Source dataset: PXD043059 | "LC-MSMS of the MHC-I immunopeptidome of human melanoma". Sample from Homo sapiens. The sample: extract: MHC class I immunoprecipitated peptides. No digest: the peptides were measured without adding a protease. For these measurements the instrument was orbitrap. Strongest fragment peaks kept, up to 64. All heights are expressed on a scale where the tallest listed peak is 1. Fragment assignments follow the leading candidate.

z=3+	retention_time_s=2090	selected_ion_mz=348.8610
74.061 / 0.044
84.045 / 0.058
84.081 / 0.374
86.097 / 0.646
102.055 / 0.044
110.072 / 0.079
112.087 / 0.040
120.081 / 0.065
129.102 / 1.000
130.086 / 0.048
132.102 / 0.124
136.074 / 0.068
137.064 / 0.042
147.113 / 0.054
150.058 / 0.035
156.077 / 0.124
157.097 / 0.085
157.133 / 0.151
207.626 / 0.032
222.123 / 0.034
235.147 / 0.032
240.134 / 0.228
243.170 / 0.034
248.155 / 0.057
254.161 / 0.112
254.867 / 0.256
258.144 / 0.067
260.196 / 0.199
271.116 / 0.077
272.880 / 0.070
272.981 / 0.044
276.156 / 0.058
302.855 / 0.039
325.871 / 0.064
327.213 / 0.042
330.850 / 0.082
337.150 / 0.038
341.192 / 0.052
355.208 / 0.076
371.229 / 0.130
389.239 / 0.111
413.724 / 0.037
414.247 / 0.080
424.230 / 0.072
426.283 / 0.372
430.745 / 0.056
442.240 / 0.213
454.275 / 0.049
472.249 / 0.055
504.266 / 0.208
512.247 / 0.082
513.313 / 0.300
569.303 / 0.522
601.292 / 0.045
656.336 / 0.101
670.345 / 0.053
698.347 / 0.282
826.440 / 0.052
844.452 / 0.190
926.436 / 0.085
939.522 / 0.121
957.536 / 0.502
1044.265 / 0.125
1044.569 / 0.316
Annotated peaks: immonium L/I 86.10, int. PRTVD 569.30, y8 957.54, immonium K-NH3 84.08, prec 1044.57, int. PRTVDE 698.35, b4 442.24, y4 504.27, y2 260.20, y3-H2O 371.23, y1 132.10, y8-H2O 939.52, y3 389.24, b6 656.34, a2 157.10, a4 414.25, int. PRT 355.21, b4-H2O 424.23, immonium E-H2O 84.05, y7++ 430.75, int. RTVD 472.25, b3 341.19, int. PRTV 454.28, immonium E 102.06, immonium T 74.06, immonium R-NH3 112.09, y2-NH3 243.17
Possible sequences:
1. SPRTVDEKL [99%]
Modifications: none
Elemental formula: C44H77N13O16
Monoisotopic mass: 1043.5611 Da
Error: +0.0 ppm
Intensity explained: 51%
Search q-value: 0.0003
Protein: KAT8 regulatory NSL complex subunit 1-like protein (KANSL1L, A0AUZ9)
Protein positions: 32-40
Species: Homo sapiens
Residues whose order the peaks leave open: none